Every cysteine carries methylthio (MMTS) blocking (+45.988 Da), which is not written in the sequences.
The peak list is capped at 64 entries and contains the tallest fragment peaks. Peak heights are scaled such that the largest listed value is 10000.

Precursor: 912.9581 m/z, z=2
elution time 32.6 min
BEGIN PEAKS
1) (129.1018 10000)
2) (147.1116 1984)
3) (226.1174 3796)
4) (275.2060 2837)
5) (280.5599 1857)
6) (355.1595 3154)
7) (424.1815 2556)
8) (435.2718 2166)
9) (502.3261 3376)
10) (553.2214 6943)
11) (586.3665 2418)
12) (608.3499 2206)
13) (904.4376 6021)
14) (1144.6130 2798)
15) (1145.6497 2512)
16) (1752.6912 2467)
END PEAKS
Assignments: y(1) +K at 147.1116, y(2) +K at 275.2060, y(4) +NL at 502.3261, y(9) at 1144.6130, b(4) at 424.1815, b(5) +E at 553.2214, y(1)-H2O at 129.1018, precursor-NH3²⁺ at 904.4376, int. PQ at 226.1174, int. PQE at 355.1595
Potential peptides:
* [Gln->pyro-Glu]-QSPQEQEQKQENLKK, probability 0.90
Precursor mass error: +0.2 ppm; Backbone bonds with an ion: 6 of 14; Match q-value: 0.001; Protein match: High-affinity glutamine permease (GNP1, P48813); Residues: 133-147

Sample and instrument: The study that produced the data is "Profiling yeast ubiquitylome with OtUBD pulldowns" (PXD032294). Derived from Saccharomyces cerevisiae. The sample: material: whole cell lysate, affinity pulldown eluate; medium: YPD; time: mid-exponential phase. Proteins were proteolysed with trypsin. MS used: Q Exactive.